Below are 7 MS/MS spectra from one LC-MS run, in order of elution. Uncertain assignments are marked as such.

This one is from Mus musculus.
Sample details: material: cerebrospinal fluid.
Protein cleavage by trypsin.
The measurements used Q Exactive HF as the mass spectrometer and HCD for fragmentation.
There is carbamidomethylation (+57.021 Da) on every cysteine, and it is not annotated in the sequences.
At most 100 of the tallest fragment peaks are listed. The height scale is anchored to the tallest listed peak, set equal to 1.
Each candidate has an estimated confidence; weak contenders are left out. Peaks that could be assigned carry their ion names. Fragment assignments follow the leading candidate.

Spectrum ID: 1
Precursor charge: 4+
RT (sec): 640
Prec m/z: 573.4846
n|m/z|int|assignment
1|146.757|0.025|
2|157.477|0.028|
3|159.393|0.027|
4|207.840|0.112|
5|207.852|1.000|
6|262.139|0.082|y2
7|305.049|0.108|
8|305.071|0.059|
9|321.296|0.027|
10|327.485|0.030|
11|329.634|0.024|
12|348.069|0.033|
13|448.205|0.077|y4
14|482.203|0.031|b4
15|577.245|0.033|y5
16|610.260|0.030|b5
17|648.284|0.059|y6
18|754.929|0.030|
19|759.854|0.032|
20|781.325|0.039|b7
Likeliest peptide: HQSEQGNQGQESDSEAEGEDK selected as M+2
Probability: 80%

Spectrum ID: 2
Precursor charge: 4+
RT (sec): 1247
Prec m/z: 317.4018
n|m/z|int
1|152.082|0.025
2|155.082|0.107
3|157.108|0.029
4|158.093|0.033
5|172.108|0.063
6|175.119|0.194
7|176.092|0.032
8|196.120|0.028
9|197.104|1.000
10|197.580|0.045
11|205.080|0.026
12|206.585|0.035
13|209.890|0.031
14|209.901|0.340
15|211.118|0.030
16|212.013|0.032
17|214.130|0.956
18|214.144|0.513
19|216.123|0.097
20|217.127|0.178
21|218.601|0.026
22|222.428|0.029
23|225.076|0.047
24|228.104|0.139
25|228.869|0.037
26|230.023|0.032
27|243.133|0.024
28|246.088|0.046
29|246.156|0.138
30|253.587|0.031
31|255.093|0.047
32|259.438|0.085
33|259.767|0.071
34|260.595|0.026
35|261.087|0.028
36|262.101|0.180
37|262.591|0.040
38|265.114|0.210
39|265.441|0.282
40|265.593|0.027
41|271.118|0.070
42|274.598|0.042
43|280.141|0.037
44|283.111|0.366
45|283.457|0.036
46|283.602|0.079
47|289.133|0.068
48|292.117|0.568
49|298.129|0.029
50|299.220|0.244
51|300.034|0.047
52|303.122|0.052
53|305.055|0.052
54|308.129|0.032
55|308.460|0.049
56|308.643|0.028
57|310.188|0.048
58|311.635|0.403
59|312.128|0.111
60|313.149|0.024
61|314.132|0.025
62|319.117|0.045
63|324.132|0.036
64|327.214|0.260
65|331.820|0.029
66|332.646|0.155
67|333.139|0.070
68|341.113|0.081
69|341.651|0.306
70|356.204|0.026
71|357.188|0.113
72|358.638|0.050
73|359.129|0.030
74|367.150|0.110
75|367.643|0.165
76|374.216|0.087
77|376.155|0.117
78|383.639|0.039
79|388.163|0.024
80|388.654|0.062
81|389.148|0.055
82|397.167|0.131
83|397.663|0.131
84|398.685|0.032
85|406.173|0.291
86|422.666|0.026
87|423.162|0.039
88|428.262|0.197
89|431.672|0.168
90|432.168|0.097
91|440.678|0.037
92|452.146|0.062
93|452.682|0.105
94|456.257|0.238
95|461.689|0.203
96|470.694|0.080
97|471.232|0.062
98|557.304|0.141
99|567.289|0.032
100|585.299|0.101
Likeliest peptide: no reliable match

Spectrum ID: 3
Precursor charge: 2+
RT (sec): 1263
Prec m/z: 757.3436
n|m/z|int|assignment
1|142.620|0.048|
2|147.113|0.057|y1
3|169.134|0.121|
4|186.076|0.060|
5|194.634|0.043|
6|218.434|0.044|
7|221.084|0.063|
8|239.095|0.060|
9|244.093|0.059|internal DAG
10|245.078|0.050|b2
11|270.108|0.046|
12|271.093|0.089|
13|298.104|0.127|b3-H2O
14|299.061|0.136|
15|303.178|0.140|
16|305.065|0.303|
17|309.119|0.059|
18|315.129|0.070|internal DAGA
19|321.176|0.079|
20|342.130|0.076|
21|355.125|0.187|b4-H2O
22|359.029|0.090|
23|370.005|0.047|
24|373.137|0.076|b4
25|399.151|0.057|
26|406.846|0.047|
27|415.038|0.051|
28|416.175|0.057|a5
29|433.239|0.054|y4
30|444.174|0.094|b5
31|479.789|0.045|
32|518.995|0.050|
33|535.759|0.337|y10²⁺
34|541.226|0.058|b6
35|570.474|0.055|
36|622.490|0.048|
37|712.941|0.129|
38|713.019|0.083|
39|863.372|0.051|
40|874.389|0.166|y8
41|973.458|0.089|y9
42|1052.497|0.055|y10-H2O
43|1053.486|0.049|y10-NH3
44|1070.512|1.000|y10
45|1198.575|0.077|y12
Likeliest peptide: EDAGAPVED(-18.01)SQGQTK
Probability: 45%
Alternative assignments: EDAGAPVEDS(-18.01)QGQTK (25%); EDAGAPVE(-18.01)DSQGQTK (20%)

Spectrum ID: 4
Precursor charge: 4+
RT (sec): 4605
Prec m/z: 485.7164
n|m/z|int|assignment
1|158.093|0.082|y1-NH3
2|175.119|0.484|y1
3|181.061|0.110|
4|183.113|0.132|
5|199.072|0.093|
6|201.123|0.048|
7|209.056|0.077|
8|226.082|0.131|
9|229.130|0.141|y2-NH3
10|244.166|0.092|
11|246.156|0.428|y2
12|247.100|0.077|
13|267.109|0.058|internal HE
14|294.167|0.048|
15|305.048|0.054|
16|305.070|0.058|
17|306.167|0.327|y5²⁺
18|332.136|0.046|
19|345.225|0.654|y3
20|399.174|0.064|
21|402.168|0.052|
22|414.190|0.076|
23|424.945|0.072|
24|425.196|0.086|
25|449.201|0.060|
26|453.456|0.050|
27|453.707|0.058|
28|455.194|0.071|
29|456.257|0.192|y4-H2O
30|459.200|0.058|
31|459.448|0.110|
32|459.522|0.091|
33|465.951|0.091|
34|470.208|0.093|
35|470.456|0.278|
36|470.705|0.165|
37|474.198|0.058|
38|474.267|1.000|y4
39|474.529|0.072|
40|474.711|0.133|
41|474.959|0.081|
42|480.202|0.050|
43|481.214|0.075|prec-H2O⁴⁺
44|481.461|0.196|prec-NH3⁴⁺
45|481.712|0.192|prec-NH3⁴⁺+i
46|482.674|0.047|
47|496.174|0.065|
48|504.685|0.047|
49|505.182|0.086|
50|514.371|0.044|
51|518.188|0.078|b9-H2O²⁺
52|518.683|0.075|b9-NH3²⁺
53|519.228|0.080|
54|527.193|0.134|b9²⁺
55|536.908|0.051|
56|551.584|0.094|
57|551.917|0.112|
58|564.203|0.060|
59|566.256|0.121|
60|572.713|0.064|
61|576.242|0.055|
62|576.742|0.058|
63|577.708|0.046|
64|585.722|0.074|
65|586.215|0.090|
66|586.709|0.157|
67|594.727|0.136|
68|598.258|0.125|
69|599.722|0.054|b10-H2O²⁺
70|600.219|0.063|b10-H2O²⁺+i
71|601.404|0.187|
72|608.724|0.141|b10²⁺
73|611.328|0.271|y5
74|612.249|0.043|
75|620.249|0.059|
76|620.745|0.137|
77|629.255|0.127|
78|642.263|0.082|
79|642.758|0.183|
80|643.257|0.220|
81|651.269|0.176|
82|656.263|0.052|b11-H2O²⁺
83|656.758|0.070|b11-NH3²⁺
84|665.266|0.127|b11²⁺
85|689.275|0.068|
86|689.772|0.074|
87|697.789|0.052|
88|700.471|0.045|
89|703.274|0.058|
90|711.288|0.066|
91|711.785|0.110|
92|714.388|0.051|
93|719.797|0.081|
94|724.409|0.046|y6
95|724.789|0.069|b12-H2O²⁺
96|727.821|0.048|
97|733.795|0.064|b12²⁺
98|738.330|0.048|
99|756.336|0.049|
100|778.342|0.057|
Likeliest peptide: ENPTTFMGHYLHEVAR, carrying a calcium ion in place of two protons (+37.947 Da) at an undetermined site
Probability: 40%

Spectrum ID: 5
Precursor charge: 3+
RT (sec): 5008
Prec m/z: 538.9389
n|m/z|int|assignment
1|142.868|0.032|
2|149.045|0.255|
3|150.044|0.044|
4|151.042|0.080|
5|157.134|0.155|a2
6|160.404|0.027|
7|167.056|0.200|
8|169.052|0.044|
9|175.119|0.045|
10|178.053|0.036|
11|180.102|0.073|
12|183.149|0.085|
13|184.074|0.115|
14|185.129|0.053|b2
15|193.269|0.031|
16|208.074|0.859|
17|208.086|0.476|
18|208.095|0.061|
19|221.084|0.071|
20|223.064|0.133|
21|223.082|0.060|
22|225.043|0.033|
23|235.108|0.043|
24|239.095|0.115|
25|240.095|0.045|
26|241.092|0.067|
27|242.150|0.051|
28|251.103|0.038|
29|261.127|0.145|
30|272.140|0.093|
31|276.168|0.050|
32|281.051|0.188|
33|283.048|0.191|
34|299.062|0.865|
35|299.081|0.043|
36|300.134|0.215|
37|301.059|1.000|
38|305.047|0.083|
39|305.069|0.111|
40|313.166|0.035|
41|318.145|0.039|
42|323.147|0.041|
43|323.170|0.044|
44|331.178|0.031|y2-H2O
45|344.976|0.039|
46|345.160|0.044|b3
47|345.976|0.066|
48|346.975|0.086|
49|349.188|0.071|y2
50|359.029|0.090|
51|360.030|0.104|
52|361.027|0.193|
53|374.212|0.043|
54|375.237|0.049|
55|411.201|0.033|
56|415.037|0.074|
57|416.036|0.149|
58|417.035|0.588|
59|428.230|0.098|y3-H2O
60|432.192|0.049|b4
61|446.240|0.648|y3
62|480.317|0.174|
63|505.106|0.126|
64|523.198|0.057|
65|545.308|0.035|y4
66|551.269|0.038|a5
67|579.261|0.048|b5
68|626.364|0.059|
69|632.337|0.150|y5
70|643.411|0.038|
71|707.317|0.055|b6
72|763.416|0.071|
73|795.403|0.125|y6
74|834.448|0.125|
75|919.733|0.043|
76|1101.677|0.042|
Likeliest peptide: ALCSFQIYSVPW(+15.99)K
Probability: 35%

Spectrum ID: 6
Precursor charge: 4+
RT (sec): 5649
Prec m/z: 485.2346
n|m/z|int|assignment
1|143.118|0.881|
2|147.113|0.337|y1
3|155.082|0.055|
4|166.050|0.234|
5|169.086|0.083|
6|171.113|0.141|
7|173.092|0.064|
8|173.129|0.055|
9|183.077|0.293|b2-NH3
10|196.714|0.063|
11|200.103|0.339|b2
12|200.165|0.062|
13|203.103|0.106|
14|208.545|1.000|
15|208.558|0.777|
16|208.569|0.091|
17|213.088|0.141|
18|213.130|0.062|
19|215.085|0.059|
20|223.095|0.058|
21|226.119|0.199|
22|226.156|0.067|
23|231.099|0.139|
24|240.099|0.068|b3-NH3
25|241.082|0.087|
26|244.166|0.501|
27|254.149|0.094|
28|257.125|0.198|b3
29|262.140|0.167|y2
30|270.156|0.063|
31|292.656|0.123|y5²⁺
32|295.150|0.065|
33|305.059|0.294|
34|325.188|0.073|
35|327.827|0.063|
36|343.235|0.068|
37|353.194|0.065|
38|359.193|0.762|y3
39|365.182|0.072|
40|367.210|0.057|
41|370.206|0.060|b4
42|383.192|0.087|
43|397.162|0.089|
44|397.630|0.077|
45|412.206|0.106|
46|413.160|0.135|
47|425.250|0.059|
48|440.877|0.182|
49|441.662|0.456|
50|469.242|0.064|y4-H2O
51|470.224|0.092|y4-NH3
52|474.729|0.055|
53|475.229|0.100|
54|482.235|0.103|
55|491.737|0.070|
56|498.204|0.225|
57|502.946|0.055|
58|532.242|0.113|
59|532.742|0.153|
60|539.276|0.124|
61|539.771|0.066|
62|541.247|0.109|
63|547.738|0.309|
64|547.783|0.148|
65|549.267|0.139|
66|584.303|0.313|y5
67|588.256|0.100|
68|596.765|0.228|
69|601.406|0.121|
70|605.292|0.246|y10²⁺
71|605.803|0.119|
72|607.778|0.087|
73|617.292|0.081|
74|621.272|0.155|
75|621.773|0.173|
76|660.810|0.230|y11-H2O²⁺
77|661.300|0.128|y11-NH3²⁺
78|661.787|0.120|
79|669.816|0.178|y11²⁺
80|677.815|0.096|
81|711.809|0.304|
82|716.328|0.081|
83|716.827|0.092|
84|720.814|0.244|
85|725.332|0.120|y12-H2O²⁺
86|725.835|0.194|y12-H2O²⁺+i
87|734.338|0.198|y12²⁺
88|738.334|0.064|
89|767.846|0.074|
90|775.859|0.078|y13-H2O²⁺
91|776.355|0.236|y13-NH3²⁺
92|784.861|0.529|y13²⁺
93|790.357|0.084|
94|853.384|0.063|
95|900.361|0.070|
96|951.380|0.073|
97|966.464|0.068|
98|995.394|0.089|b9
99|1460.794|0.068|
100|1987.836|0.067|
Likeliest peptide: AQGLTEEDIVFLPQPDK + a calcium ion in place of two protons (+37.947 Da) (site open)
Probability: 90%

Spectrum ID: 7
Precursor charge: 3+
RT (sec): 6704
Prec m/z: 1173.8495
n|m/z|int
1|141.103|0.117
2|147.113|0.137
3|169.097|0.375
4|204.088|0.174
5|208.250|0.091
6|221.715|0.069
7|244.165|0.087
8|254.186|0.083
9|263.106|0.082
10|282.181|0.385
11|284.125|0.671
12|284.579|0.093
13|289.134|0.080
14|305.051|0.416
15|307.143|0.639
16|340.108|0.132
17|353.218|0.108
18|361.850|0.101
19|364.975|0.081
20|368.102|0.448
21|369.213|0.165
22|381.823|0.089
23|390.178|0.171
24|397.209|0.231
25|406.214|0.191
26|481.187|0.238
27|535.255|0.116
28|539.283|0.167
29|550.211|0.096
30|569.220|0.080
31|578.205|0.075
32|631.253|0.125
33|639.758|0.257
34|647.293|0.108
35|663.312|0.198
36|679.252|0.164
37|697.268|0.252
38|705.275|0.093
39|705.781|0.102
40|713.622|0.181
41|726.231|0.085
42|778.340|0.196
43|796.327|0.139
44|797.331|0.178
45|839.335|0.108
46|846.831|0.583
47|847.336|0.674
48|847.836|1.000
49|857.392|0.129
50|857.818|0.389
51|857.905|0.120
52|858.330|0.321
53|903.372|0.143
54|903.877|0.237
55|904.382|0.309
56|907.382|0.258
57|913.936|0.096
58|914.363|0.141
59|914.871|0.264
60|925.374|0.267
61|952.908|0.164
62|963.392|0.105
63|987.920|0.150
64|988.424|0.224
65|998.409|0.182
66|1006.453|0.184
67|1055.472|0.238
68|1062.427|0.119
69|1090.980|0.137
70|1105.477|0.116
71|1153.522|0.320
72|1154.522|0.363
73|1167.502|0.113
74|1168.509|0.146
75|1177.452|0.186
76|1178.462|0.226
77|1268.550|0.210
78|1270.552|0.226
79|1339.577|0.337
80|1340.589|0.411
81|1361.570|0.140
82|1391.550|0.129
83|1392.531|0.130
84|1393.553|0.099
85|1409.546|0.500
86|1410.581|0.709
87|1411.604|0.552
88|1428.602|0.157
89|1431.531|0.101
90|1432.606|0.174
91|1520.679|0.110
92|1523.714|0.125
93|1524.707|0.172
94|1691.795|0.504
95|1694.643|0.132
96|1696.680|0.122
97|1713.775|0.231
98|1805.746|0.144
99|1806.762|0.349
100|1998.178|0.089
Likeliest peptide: no reliable match